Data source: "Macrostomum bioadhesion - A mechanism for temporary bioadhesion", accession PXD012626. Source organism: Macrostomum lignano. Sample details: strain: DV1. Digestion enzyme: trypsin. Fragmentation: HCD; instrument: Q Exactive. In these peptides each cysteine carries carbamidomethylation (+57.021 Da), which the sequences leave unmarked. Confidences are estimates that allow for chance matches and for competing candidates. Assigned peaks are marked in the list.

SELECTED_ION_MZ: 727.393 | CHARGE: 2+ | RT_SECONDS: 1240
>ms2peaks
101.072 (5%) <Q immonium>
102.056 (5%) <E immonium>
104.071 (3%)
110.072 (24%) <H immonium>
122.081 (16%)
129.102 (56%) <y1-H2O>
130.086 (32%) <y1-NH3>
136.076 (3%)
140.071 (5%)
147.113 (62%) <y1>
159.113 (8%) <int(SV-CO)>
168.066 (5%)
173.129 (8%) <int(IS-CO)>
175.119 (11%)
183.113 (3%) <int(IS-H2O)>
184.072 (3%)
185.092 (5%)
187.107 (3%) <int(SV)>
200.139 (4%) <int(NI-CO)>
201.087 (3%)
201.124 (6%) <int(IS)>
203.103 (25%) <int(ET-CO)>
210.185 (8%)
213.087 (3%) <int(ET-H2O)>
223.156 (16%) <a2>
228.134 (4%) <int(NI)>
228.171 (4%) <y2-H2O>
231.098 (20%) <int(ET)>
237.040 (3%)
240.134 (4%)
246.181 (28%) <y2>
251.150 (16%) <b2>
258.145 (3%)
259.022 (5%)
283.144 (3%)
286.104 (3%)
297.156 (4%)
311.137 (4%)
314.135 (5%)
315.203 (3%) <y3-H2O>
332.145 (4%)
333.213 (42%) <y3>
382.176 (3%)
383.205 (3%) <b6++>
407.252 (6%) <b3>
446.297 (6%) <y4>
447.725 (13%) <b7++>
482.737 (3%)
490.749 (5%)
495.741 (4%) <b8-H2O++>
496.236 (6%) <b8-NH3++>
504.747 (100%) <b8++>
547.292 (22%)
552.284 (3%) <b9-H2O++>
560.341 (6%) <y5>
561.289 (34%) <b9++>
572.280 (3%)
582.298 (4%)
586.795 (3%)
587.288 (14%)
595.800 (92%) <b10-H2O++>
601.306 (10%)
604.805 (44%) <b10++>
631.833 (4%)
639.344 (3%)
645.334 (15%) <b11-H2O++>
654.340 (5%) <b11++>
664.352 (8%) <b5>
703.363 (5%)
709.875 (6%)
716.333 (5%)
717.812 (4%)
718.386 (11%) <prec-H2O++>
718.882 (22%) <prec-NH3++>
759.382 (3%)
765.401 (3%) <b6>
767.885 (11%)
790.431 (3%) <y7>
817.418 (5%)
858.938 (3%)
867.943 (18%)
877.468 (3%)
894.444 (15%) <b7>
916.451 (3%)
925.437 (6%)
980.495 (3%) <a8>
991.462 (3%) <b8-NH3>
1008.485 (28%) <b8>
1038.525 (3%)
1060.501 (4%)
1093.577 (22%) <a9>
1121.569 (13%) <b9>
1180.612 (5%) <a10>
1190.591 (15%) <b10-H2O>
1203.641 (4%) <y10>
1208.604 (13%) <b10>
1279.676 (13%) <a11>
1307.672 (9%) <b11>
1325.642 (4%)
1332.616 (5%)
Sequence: HIRQETENISVK (0.99)
Modifications: none; Elemental formula: C61H104N20O21; Calculated monoisotopic mass: 1452.7685 Da; Matched intensity: 78%; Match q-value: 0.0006; Neutral mass: 1452.771 Da; Stretches of unproven order: H1-I2, Q4-E5